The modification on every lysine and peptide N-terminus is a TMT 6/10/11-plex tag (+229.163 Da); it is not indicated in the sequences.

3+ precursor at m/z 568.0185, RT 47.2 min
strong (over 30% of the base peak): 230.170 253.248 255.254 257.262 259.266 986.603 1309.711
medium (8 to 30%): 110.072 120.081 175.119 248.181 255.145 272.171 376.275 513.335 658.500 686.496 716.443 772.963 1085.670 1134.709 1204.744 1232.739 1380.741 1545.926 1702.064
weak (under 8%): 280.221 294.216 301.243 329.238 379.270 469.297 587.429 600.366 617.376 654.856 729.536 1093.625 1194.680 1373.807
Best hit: VKQGDVFVVPR
Match confidence: confident
Mods: only the fixed ones
Molecular formula: C73[13C]8H134N18[15N]2O19
Calculated mass: 1701.0343 Da
Mass error: -0.4 ppm
Explained intensity: 34%
Identified fragments: 175.119 = y1; 272.171 = y2; 617.376 = y5; 716.443 = y6; 1373.807 = y10; 329.238 = b1; 686.496 = b2; 986.603 = b5; 1085.670 = b6; 1232.739 = b7; 255.145 = y2-17; 301.243 = a1; 658.500 = a2; 1204.744 = a7; 120.081 = imm(F); 230.170 = tag ion

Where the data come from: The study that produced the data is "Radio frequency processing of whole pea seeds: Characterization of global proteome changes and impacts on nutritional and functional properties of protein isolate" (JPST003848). Sample: Lathyrus oleraceus subsp. oleraceus. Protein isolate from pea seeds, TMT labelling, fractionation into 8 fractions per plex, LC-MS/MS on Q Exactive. Recorded for this sample: material: seed protein isolate. Enzymatic digestion was performed using trypsin. Spectra were acquired on Q Exactive.